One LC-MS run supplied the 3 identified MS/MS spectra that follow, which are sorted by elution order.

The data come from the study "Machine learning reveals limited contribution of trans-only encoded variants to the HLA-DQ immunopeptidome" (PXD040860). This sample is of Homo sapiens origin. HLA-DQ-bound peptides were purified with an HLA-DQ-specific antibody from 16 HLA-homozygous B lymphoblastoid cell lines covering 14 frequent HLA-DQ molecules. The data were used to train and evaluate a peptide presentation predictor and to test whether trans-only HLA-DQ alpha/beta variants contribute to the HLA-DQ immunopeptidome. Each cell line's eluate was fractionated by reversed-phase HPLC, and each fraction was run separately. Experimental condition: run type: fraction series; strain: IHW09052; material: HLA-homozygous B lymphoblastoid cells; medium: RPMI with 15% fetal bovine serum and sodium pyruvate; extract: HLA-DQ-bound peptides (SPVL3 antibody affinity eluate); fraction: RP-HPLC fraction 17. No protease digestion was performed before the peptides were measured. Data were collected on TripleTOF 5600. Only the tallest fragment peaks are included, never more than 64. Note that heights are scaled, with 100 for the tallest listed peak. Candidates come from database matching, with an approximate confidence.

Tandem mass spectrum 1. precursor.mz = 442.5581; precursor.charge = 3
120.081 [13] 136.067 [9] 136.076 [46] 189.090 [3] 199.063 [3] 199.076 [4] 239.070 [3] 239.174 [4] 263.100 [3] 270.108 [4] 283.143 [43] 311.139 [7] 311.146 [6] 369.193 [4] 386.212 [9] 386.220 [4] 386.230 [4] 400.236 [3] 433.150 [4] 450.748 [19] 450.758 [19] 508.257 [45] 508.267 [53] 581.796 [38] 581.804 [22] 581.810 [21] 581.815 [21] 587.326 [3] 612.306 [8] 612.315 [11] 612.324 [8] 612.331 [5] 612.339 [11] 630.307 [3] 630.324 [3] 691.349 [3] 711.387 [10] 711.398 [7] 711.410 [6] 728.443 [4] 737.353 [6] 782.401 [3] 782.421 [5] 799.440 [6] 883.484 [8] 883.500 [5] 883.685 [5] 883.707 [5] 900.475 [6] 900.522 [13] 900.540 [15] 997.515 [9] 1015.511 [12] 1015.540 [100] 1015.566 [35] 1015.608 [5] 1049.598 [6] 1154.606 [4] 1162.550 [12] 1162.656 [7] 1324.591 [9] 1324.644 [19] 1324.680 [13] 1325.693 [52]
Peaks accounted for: 386.21 = y4, 728.44 = y7, 799.44 = y8, 400.24 = y8++, 900.52 = y9, 450.76 = y9++, 1015.54 = y10, 508.27 = y10++, 1162.55 = y11, 581.80 = y11++, 311.14 = b2, 369.19 = y4-NH3, 612.32 = y6-NH3, 711.39 = y7-NH3, 782.42 = y8-NH3, 883.48 = y9-NH3, 997.52 = y10-H2O, 283.14 = a2, 263.10 = internal FD, 120.08 = immonium F, 136.08 = immonium Y
Candidate: YFDTAVSRPGRG, high
Modified residues: none
Molecular formula: C58H88N18O18
Mass error: +0.1 ppm
Explained intensity: 46%
From protein: HLA class I histocompatibility antigen, C alpha chain (HLA-C, P10321)
Location: 31-42

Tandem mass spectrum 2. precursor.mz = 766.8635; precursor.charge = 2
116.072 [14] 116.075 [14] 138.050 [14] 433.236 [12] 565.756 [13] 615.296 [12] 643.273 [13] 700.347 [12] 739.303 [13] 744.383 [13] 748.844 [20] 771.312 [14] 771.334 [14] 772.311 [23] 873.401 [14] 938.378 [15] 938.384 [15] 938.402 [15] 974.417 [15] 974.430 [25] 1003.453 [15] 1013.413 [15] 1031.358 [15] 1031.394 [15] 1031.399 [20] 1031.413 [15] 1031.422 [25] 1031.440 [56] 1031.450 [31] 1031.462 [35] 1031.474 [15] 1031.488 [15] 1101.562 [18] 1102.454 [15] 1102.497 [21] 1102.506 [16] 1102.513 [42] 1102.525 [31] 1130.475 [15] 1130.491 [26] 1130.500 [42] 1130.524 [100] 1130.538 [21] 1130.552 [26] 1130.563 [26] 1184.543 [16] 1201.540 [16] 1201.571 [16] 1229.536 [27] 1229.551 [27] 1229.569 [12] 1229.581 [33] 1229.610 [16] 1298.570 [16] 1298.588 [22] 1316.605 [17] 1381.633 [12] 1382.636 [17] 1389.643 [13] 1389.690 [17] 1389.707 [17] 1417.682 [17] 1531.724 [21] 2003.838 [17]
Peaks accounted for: 116.07 = y1, 643.27 = b5, 772.31 = b6, 873.40 = b7, 974.42 = b8, 1031.44 = b9, 1130.50 = b10, 565.76 = b10++, 1229.58 = b11, 615.30 = b11++, 1316.61 = b12, 1417.68 = b13, 1130.52 = y11-NH3, 1013.41 = b9-H2O, 1298.59 = b12-H2O, 700.35 = b13-H2O++, 1003.45 = a9, 1102.51 = a10, 1201.57 = a11, 1389.64 = a13
Candidate: RNDQEETTGVVSTP, high
Modified residues: none
Molecular formula: C61H101N19O27
Mass error: +0.7 ppm
Explained intensity: 38%
From protein: HLA class II histocompatibility antigen, DQ beta 1 chain (HLA-DQB1, P01920)
Location: 165-178

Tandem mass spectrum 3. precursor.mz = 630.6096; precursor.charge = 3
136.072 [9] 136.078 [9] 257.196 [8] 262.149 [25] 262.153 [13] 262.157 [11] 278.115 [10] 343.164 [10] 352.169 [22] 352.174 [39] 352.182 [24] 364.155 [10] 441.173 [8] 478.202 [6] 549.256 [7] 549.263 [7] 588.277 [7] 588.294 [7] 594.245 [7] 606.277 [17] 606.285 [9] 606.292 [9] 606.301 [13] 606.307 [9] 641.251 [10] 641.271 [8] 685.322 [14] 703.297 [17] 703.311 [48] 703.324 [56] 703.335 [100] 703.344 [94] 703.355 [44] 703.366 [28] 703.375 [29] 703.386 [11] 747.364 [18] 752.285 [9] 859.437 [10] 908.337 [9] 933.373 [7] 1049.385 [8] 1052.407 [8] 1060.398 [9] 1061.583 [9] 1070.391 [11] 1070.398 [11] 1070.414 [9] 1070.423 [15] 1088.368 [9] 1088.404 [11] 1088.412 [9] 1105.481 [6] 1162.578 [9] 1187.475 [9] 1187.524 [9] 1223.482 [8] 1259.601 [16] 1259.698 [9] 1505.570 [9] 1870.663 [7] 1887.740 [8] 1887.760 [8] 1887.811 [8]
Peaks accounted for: 262.15 = y2, 549.26 = y5, 606.29 = y6, 703.34 = y7, 352.17 = y7++, 859.44 = y9, 278.12 = b2, 441.17 = b3, 641.25 = b5, 1088.41 = b10, 1187.48 = b11, 588.28 = y6-H2O, 685.32 = y7-H2O, 343.16 = y7-H2O++, 752.29 = b6-H2O, 1070.41 = b10-H2O, 364.16 = internal YEA, 136.08 = immonium Y
Candidate: YNYEAESSSGVPGTADSR, high
Modified residues: none
Molecular formula: C78H116N22O33
Mass error: -0.3 ppm
Explained intensity: 30%
From protein: Apolipoprotein B-100 (APOB, P04114)
Location: 54-71